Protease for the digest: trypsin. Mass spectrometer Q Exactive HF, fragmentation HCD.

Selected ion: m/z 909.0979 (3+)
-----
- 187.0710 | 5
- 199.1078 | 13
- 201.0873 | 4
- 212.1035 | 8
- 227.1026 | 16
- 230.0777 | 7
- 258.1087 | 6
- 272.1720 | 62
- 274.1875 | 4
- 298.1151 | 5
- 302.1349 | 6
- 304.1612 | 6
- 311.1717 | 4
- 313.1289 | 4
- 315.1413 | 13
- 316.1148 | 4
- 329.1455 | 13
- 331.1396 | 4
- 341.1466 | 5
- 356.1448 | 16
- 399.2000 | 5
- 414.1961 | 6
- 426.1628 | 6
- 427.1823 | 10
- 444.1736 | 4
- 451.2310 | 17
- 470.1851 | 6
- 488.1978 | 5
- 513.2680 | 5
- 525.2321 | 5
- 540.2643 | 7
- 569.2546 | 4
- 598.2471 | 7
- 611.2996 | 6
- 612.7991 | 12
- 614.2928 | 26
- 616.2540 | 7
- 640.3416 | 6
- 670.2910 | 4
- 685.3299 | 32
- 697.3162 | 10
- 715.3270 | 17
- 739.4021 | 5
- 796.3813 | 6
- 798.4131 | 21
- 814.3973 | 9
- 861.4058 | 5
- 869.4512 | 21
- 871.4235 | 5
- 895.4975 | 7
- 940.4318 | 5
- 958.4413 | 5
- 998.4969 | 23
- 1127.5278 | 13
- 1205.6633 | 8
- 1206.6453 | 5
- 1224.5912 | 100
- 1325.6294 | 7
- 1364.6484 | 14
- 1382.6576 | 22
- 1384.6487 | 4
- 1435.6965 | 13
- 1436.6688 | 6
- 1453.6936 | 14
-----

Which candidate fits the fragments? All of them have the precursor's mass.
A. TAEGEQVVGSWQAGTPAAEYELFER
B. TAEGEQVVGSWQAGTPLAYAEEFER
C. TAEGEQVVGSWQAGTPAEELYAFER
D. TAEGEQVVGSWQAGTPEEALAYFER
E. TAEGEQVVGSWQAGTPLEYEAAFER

Pick D, TAEGEQVVGSWQAGTPEEALAYFER.

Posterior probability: 99%
Peak identities:
  187.0710 int(EG)
  199.1078 int(TP)
  201.0873 int(AE)
  227.1026 int(PE)
  258.1087 int(EQ)
  302.1349 b3
  304.1612 y2
  313.1289 int(GSW-H2O)
  316.1148 int(EGE)
  331.1396 int(GSW)
  341.1466 b4-H2O
  356.1448 int(PEE)
  414.1961 int(GEQV)
  427.1823 int(PEEA)
  444.1736 int(EGEQ)
  451.2310 y3
  470.1851 b5-H2O
  488.1978 b5
  540.2643 int(PEEAL)
  598.2471 b6-H2O
  611.2996 int(PEEALA)
  612.7991 y10(2+)
  614.2928 y4
  616.2540 b6
  685.3299 y5
  697.3162 b7-H2O
  715.3270 b7
  796.3813 b8-H2O
  798.4131 y6
  814.3973 b8
  869.4512 y7
  871.4235 b9
  940.4318 b10-H2O
  958.4413 b10
  998.4969 y8
  1127.5278 y9
  1224.5912 y10
  1325.6294 y11
  1364.6484 y12-H2O
  1382.6576 y12
  1435.6965 y13-H2O
  1436.6688 y13-NH3
  1453.6936 y13
Probable co-eluting peptide: NDVLAANYPFATIEPNVGVVGVPDPR (3+, m/z 908.81): b2 230.0777, y2 272.1720, b3 329.1455, b5 513.2680, y6 640.3416, b8 861.4058, y9 895.4975, y12 1205.6633